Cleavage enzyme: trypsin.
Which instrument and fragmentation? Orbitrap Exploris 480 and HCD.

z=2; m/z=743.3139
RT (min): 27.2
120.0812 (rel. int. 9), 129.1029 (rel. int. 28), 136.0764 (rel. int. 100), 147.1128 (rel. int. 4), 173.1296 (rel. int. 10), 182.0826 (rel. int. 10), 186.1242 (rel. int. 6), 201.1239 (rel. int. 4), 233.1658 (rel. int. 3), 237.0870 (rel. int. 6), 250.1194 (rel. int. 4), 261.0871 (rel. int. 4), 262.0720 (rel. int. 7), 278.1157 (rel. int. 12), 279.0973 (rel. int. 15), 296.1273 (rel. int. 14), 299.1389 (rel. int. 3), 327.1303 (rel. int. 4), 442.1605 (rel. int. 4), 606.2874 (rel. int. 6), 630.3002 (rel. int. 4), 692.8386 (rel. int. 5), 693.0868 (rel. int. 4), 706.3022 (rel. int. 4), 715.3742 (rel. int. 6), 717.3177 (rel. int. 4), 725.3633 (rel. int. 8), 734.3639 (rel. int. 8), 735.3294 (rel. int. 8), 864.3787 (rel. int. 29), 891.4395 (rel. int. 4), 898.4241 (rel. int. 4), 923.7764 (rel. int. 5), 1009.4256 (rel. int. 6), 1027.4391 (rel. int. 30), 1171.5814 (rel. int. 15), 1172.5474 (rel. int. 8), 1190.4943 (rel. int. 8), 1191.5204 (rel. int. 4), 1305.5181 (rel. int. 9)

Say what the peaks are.
120.0812: imm. F; 136.0764: imm. Y; 182.0826: y1; 186.1242: int(GK); 278.1157: y2-H2O; 279.0973: y2-NH3; 296.1273: y2; 442.1605: y3-NH3; 606.2874: b6; 717.3177: b7-H2O; 735.3294: b7; 864.3787: b8; 1009.4256: b9-H2O; 1027.4391: b9; 1190.4943: b10

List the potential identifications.
- TGGKDFEEYYNY [0.99]